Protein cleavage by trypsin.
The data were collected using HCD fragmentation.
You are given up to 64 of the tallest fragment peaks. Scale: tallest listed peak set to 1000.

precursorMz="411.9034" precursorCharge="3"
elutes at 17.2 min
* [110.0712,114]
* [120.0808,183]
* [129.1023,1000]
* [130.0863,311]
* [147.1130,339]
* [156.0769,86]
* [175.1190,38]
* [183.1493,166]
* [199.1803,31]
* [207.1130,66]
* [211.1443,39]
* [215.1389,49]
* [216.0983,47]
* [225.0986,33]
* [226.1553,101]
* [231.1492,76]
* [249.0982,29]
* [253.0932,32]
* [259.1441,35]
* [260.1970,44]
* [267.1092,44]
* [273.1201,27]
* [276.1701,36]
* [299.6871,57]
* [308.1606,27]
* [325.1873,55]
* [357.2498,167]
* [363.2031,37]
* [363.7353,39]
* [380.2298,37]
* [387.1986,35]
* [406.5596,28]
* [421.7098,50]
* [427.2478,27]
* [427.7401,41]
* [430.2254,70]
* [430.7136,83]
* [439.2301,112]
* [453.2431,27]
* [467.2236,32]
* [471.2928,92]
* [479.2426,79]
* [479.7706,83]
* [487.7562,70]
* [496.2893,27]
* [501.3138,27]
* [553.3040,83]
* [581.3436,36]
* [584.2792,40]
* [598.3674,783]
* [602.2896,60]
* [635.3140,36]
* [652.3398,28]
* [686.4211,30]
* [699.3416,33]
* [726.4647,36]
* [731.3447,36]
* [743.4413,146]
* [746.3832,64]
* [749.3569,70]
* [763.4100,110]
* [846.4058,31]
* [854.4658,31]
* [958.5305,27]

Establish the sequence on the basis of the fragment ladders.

The precursor is at m/z 411.9034, its charge is 3+, and its neutral mass is 1232.688 Da.

y ladder as read from the C-terminus, with water plus a proton (19.018) as the base:
y1 147.1130: +128.0952 = K
y2 260.1970: +113.0840 = L/I
y3 357.2498: +97.0528 = P
y4 471.2928: +114.0430 = N
y6 686.4211: +215.1283 = maybe K + S; order not shown
y7 743.4413: +57.0202 = G
y9 958.5305: +215.0892 = maybe N + T, or Q + S; order not shown
From the final y ion to the whole peptide (MH+): 275.17 = maybe F + K; order not shown

b ions: N-terminus first, starting mass one proton (1.007):
b2 276.1701: +275.1628 = maybe F + K; order not shown
b3 363.2031: +87.0330 = S
b(n) 635.3140: +272.1109 = a stretch of undetermined residues
b(n) 763.4100: +128.0960 = K

The complement of y 743.4413 lies 128.06 from b 363.2031: Q
The complement of y 686.4211 lies 87.03 from b 635.3140: S

So far the sequence reads [275.1628 Da]SQGSKNPLK, with masses in place of the unread parts. L stands for leucine or isoleucine, which have the same mass.

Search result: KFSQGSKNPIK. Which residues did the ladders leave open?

- KF: calculated 275.163, observed 275.1628
The peptide's calculated mass is 1232.688 Da.

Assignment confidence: very high
Peak assignments: immonium F at 120.0808; y1-H2O at 129.1023; y1-NH3 at 130.0863; y1 at 147.1130; b2-NH3 at 259.1441; y2 at 260.1970; internal SQG at 273.1201; b2 at 276.1701; internal NPI at 325.1873; y3 at 357.2498; b3 at 363.2031; internal GSKN at 387.1986; y8-H2O 2+ at 427.2478; y8-NH3 2+ at 427.7401; b8-H2O 2+ at 430.2254; b8-NH3 2+ at 430.7136; b8 2+ at 439.2301; y4 at 471.2928; b9-NH3 2+ at 479.2426; y9 2+ at 479.7706; b9 2+ at 487.7562; y10 2+ at 553.3040; b6 at 635.3140; y6 at 686.4211; y7 at 743.4413; b7-NH3 at 746.3832; b7 at 763.4100; y8-NH3 at 854.4658; y9 at 958.5305